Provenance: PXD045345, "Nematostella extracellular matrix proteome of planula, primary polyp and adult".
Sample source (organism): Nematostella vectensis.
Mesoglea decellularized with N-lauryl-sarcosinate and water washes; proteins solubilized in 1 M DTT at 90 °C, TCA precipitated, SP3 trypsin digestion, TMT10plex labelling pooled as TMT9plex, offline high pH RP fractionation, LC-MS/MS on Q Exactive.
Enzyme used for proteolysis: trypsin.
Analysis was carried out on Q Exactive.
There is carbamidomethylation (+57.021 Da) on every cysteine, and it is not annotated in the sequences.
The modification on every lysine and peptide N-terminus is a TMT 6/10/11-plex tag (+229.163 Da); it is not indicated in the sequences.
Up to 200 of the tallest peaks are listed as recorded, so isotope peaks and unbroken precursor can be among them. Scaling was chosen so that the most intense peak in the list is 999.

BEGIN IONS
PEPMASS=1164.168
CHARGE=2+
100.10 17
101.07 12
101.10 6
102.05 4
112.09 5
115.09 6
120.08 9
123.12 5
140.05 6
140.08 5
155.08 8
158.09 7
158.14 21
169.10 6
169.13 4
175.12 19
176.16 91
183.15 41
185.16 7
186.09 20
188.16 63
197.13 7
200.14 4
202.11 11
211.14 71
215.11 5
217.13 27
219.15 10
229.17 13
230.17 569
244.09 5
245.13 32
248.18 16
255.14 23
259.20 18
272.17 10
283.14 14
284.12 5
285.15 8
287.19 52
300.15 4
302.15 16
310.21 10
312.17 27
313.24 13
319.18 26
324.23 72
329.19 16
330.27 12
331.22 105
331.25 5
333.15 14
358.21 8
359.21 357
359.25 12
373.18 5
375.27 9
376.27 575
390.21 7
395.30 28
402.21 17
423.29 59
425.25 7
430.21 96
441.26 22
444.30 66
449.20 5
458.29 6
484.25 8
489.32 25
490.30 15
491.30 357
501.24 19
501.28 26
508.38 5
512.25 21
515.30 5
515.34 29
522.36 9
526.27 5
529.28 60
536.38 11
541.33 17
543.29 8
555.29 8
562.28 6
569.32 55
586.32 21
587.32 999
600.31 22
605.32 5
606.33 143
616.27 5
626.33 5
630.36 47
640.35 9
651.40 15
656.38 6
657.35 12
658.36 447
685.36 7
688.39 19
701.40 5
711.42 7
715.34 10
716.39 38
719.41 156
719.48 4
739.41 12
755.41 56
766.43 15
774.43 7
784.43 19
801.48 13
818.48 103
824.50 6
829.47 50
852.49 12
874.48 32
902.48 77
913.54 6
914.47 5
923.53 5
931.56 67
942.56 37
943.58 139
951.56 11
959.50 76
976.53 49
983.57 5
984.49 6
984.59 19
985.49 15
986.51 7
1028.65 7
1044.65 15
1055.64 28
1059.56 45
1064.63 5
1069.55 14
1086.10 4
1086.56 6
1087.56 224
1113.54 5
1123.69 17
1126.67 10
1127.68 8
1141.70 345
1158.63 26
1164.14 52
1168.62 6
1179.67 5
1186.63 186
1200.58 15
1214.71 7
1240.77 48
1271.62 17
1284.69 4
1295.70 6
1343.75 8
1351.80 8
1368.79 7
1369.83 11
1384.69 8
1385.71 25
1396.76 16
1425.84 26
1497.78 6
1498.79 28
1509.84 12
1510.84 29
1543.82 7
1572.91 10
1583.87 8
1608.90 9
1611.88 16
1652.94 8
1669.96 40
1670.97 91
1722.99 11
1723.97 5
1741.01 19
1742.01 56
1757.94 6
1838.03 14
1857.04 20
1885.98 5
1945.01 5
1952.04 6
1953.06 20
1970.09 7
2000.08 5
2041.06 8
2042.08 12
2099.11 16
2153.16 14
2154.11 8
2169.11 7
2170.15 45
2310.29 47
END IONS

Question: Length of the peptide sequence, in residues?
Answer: The peptide is 17 residues long.

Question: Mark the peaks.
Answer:
| m/z | ion |
|---|---|
| 376.27 | y1 +K |
| 491.30 | y2 +D |
| 606.33 | y3 +D |
| 719.41 | y4 +I |
| 818.48 | y5 +V |
| 931.56 | y6 +L |
| 1044.65 | y7 +L |
| 1141.70 | y8 +P |
| 1240.77 | y9 +V |
| 1425.84 | y11 +GQ |
| 1572.91 | y12 +F |
| 1669.96 | y13 +P |
| 1741.01 | y14 +A |
| 359.21 | b1 +E |
| 587.32 | b3 +ID |
| 658.36 | b4 +A |
| 755.41 | b5 +P |
| 902.48 | b6 +F |
| 959.50 | b7 +G |
| 1087.56 | b8 +Q |
| 1186.63 | b9 +V |
| 1396.76 | b11 +PL |
| 1509.84 | b12 +L |
| 1608.90 | b13 +V |
| 1952.04 | b16 +IDD |
| 359.25 | y1-NH3 |
| 701.40 | y4-H2O |
| 1123.69 | y8-H2O |
| 1351.80 | y10-NH3 |
| 1652.94 | y13-NH3 |
| 1722.99 | y14-H2O |
| 1723.97 | y14-NH3 |
| 1838.03 | y15-H2O |
| 640.35 | b4-H2O |
| 1069.55 | b8-H2O |
| 1168.62 | b9-H2O |
| 331.22 | a1 |
| 444.30 | a2 |
| 630.36 | a4 |
| 874.48 | a6 |
| 1059.56 | a8 |
| 1158.63 | a9 |
| 158.09 | GQ-CO internal |
| 169.10 | AP internal |
| 169.13 | VP-CO internal |
| 183.15 | PL-CO internal |
| 186.09 | GQ internal |
| 197.13 | VP internal |
| 211.14 | PL internal |
| 217.13 | PF-CO internal |
| 245.13 | PF internal |
| 284.12 | DAP internal |
| 285.15 | GQV internal |
| 300.15 | IDA internal |
| 302.15 | PFG internal |
| 310.21 | VPL internal |
| 324.23 | PLL internal |
| 333.15 | FGQ internal |
| 373.18 | APFG internal |
| 423.29 | VPLL internal |
| 430.21 | PFGQ internal |
| 529.28 | PFGQV internal |
| 536.38 | PLLVI internal |
| 626.33 | PFGQVP internal |
| 651.40 | PLLVID internal |
| 101.07 | imm(Q) |
| 102.05 | imm(E) |
| 120.08 | imm(F) |
| 230.17 | intact tag |

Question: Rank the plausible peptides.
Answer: EIDAPFGQVPLLVIDDK
Confidence: confident, 99%

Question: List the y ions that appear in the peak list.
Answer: y1, y2, y3, y4, y5, y6, y7, y8, y9, y11, y12, y13 and y14.

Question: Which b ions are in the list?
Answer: b1, b3, b4, b5, b6, b7, b8, b9, b11, b12, b13 and b16.

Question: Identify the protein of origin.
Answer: Glutathione transferase (NEMVEDRAFT_v1g179696, A7RMA1), residues 45 to 61.